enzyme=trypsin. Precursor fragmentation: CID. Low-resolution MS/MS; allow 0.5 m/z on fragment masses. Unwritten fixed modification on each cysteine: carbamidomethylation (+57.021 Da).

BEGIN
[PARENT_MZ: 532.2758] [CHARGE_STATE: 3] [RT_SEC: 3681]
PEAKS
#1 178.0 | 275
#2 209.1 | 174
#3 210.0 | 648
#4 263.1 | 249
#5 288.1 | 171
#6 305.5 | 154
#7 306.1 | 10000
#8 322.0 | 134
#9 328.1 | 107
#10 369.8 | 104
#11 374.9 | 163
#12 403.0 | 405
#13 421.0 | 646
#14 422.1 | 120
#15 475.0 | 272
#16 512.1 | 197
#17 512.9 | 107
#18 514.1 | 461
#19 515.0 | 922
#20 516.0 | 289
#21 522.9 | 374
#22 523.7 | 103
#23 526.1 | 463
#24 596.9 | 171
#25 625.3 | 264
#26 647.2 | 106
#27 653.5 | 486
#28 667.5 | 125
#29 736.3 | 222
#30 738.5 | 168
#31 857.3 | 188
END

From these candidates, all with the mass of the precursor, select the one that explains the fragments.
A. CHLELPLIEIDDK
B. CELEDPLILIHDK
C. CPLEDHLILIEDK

Select B (CELEDPLILIHDK).

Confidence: near certain
Ions assigned:
mz,ion
403.0,b3
475.0,y8++
514.1,b4-H2O
515.0,b4-NH3
516.0,b4-NH3 isotope
625.3,y5
653.5,y11++